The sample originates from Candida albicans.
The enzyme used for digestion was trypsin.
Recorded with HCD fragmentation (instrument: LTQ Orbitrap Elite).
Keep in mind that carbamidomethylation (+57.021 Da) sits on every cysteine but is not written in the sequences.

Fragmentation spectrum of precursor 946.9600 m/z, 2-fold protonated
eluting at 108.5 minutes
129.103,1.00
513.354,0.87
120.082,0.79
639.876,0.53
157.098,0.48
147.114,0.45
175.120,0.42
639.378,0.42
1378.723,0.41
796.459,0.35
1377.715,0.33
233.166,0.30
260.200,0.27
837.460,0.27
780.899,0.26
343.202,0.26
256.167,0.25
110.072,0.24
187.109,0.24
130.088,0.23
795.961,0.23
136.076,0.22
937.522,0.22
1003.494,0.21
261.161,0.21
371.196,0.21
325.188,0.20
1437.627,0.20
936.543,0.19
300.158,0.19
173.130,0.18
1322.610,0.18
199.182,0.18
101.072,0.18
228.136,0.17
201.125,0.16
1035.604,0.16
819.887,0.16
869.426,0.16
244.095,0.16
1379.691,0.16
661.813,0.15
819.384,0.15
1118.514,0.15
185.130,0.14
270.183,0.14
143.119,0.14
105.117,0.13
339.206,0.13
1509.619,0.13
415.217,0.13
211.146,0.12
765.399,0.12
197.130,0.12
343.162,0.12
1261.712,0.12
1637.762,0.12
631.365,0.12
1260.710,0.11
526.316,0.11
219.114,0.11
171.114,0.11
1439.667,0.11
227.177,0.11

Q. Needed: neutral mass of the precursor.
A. Evaluating 2 × (m/z − 1.00728) gives 1891.905 Da.

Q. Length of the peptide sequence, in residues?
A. It contains 17 residues.

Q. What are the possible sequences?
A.
1) GVVSLDGFDHDDFTQLK: 0.99

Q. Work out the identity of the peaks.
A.
m/z 129.103: a2
m/z 120.082: Imm-F
m/z 157.098: b2
m/z 147.114: y1
m/z 260.200: y2
m/z 343.202: b4
m/z 256.167: b3
m/z 110.072: Imm-H
m/z 130.088: y1-NH3
m/z 1003.494: y8
m/z 325.188: b4-H2O
m/z 1437.627: y12
m/z 1322.610: y11
m/z 101.072: Imm-Q
m/z 819.887: y14^2+i
m/z 661.813: y11^2
m/z 819.384: y14^2
m/z 1118.514: y9
m/z 1637.762: y14

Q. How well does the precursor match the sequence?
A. The calculated m/z is 946.9549, so the error is +5.4 ppm.

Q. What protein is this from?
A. FACT complex subunit POB3 (POB3, Q5ALL8), residues 71 to 87.

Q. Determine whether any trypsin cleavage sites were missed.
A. Zero.